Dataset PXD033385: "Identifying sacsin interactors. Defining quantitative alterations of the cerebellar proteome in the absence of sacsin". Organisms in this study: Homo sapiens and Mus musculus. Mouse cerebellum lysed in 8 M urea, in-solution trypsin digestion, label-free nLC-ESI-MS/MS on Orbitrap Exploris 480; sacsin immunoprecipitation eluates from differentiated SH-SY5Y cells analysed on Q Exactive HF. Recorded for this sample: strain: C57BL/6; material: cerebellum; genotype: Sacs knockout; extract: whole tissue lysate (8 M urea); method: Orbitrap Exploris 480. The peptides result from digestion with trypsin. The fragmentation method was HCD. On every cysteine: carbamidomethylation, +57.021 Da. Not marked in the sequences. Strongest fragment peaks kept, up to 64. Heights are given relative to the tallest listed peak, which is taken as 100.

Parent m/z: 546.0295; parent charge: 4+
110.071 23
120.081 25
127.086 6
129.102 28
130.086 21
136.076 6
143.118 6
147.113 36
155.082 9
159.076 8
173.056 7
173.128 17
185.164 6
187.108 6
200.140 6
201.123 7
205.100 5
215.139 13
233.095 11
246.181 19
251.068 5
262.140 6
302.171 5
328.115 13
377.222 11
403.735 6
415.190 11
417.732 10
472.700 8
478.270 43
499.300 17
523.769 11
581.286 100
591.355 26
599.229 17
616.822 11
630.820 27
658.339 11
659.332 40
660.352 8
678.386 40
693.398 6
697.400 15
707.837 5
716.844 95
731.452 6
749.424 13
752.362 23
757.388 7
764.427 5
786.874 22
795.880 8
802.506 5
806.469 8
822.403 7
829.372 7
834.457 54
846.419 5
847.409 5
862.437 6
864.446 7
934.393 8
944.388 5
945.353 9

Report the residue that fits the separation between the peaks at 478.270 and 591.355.
Measured gap 113.085 versus residue mass 113.084: a match to leucine or isoleucine (L/I).

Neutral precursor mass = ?
Evaluating 4 × (m/z − 1.00728) gives 2180.089 Da.

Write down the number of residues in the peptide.
21 residues long.

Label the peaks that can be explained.
147.113 -> y1 +K; 246.181 -> y2 +V; 377.222 -> y3 +M; 478.270 -> y4 +T; 591.355 -> y5 +L; 678.386 -> y6 +S; 749.424 -> y7 +A; 864.446 -> y8 +D; 499.300 -> b5; 697.400 -> b7 +PT; 834.457 -> b8 +H; 417.732 -> b8++; 523.769 -> b10++ +PD; 581.286 -> b11++ +D; 630.820 -> b12++ +V; 659.332 -> b13++ +G; 716.844 -> b14++ +D; 752.362 -> b15++ +A; 795.880 -> b16++ +S; 129.102 -> y1-H2O; 130.086 -> y1-NH3; 707.837 -> b14-H2O++; 786.874 -> b16-H2O++; 806.469 -> a8; 159.076 -> int. AS; 173.056 -> int. GD; 173.128 -> int. SL-CO; 187.108 -> int. VS; 201.123 -> int. SL; 205.100 -> int. TM-CO; 215.139 -> int. LT; 233.095 -> int. TM; 302.171 -> int. SLT; 328.115 -> int. PDD; 599.229 -> int. PDDVGD; 110.071 -> Imm-H

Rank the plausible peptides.
GRVSVPTHPDDVGDASLTMVK
P(correct): 0.99